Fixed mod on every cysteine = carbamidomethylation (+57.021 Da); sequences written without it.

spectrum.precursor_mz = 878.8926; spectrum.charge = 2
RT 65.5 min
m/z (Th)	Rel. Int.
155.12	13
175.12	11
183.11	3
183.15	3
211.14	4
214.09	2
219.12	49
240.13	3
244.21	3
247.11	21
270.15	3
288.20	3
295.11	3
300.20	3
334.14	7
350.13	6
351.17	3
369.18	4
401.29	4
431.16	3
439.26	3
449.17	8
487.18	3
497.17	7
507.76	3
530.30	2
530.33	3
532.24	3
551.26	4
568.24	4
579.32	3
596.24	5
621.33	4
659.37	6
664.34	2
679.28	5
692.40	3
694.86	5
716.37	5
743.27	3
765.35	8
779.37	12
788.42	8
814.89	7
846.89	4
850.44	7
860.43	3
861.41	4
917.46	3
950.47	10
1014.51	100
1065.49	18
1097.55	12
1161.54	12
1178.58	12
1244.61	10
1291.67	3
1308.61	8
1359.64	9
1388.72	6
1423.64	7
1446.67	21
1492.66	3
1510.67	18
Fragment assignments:
y1	175.12
b2-CH4SO	183.11
a2	219.12
b2	247.11
b3-CH4SO	270.15
y2	288.20
internal-FM(+15.99)	295.11
b3	334.14
internal-SDF	350.13
y3	401.29
b4-H2O	431.16
b4	449.17
internal-SDFM(+15.99)	497.17
y8^2+	507.76
y4	530.33
b5-CH4SO	532.24
a5	568.24
b5	596.24
y5	659.37
b6-CH4SO	679.28
b6	743.27
y6	788.42
precursor-CH4SO^2+	846.89
y7	917.46
y8	1014.51
y9-CH4SO	1097.55
y9	1161.54
y10-CH4SO	1244.61
y10	1308.61
y11-CH4SO	1359.64
y11	1423.64
y12-CH4SO	1446.67
y12-H2O	1492.66
y12	1510.67
Matches: {"M(+15.99)VSDFM(+15.99)PEEEELLR": 0.99}
Elemental formula: C74H117N17O28S2
Calculated mass: 1755.7695 Da
Share of listed intensity explained: 70%
Bond coverage: 12 of 13
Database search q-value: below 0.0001
Observed mass: 1755.771 Da
Order not shown by the fragments: M1-V2

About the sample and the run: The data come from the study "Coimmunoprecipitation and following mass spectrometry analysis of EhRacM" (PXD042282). Species sampled: Entamoeba histolytica HM-1:IMSS. Recorded for this sample: strain: HM-1:IMSS; material: trophozoites; genotype: HA-EhRacM overexpression; treatment: DSP crosslinking; medium: BIS medium; extract: anti-HA co-immunoprecipitation eluate. Digestion: trypsin. Data were collected on Orbitrap Fusion Lumos.